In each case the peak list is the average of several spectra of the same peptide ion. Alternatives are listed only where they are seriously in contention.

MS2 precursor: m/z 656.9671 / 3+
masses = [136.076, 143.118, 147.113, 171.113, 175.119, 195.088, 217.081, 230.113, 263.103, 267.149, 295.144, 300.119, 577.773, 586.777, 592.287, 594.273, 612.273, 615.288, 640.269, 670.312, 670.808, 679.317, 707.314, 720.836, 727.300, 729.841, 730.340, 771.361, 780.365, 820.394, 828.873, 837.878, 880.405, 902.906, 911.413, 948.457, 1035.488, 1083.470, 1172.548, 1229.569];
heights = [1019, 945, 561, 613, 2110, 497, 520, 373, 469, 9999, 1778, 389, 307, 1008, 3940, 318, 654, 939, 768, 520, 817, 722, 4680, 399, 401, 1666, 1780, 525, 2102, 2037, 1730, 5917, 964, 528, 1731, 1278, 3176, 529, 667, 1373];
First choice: FFDTTQGHSQIN(deam)GC(cam)TVR
Probability correct: 99%
Alternatives: none in contention
Chemical formula: C83H125N25O29S
Intensity explained: 88%
Protein: Tryptophanase (tnaA, P0A853)
Location: 135-151
Matched peaks: 175.12 = y1, 195.09 = GH internal, 217.08 = DT internal, 230.11 = TQ internal, 263.10 = FD internal, 267.15 = a2, 295.14 = b2, 577.77 = y10-H2O²⁺, 586.78 = y10²⁺, 592.29 = y5, 615.29 = y11²⁺, 670.31 = y12-H2O²⁺, 670.81 = y12-NH3²⁺, 679.32 = y12²⁺, 707.31 = y6, 720.84 = y13-H2O²⁺, 729.84 = y13²⁺, 730.34 = y13²⁺ M+1, 771.36 = y14-H2O²⁺, 780.37 = y14²⁺, 820.39 = y7, 828.87 = y15-H2O²⁺, 837.88 = y15²⁺, 902.91 = y16-NH3²⁺, 911.41 = y16²⁺, 948.46 = y8, 1035.49 = y9, 1172.55 = y10, 1229.57 = y11

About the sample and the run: The biological material was derived from Escherichia coli. The spectra were recorded with HCD fragmentation.